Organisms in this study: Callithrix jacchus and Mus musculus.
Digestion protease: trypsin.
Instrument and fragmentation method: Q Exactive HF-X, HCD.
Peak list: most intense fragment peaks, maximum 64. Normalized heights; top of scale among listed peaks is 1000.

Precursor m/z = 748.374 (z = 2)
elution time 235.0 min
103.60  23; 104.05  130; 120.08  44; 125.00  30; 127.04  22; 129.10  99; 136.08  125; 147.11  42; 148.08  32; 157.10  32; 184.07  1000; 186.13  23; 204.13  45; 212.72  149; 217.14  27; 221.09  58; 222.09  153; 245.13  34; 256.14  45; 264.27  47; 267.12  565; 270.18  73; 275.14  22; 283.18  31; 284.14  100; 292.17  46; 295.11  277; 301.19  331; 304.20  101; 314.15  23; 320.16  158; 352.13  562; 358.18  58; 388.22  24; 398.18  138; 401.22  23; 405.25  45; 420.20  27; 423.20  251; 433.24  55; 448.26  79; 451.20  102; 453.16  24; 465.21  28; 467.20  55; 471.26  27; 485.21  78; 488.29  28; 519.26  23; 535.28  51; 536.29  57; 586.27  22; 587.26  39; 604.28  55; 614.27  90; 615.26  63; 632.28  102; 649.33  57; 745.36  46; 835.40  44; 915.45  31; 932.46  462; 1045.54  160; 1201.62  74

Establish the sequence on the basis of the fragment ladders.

With a charge of 2+, the precursor at m/z 748.374 amounts to 1494.733 Da as a neutral molecule.

From the C-terminus, the y series, with water plus one proton (19.018) as its origin:
y1 147.11: +128.09 = K
y2 204.13: +57.02 = G
y3 301.19: +97.06 = P
y4 448.26: +147.07 = F
y5 535.28: +87.02 = S
y6 649.33: +114.05 = N
y7 835.40: +186.07 = W
y8 932.46: +97.06 = P
y9 1045.54: +113.08 = L/I
y11 1201.62: +156.08 = a gap, perhaps G + V
Intact peptide (MH+) less the final y ion: 294.12 = a gap, perhaps F + F, or F + M(+15.99), or M + Y

b ions in order from the N-terminus, measured from a proton (1.007):
b2 295.11: +294.10 = a gap, perhaps F + M(+15.99), or M + Y
b3 352.13: +57.02 = G
b4 451.20: +99.07 = V

From these steps alone: [294.10]GVLPWNSFPGK. L stands for leucine or isoleucine, which have the same mass.

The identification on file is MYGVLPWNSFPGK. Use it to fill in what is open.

MY weighs 294.104, for the gap of 294.10.
Peptide mass: 1494.733 Da (calculated).

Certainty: confident
Peak annotations: 104.05 is immonium M, 120.08 is immonium F, 129.10 is y1-H2O, 136.08 is immonium Y, 147.11 is y1, 157.10 is int(GV), 204.13 is y2, 221.09 is int(YG), 245.13 is int(FP), 256.14 is int(PW-CO), 267.12 is a2, 270.18 is int(GVL), 283.18 is y3-H2O, 284.14 is int(PW), 295.11 is b2, 301.19 is y3, 320.16 is int(YGV), 352.13 is b3, 398.18 is int(PWN), 423.20 is a4, 433.24 is int(YGVL), 448.26 is y4, 451.20 is b4, 485.21 is int(PWNS), 535.28 is y5, 632.28 is int(PWNSF), 649.33 is y6, 835.40 is y7, 932.46 is y8, 1045.54 is y9, 1201.62 is y11